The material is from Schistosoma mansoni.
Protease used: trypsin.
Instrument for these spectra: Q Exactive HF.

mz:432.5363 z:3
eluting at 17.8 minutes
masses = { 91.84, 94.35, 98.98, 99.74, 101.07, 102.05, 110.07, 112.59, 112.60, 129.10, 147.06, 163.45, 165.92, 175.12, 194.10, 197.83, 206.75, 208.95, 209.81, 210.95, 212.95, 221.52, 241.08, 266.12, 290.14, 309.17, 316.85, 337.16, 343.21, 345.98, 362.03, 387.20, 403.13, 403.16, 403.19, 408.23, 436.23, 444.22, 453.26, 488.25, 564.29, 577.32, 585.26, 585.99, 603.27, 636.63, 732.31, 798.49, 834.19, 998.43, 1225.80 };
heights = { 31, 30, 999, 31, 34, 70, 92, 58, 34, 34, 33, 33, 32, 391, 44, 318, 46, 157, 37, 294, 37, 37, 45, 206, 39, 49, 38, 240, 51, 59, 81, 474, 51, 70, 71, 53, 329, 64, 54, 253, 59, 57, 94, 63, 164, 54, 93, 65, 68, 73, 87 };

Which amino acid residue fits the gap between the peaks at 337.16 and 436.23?
Difference 99.07, in line with valine (V) (residue mass 99.07).

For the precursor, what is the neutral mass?
By the relation M = (m/z − 1.00728) × 3, M is 1294.587 Da.

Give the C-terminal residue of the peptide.
R, that is, arginine.

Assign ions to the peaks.
101.07 → a2
102.05 → Imm-E
110.07 → Imm-H
175.12 → y1
194.10 → y3 2+
266.12 → b3
290.14 → y2
309.17 → a4
337.16 → b4
387.20 → y3
408.23 → a5
436.23 → b5
488.25 → y4
564.29 → b6
585.26 → y5-H2O
603.27 → y5
732.31 → y6

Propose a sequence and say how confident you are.
AGHAVQEDTPDR
Match probability: 99%

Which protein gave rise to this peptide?
Protein phosphatase methylesterase 1 (A0A3Q0KVG9), residues 422 to 433.

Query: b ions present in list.
b3, b4, b5 and b6.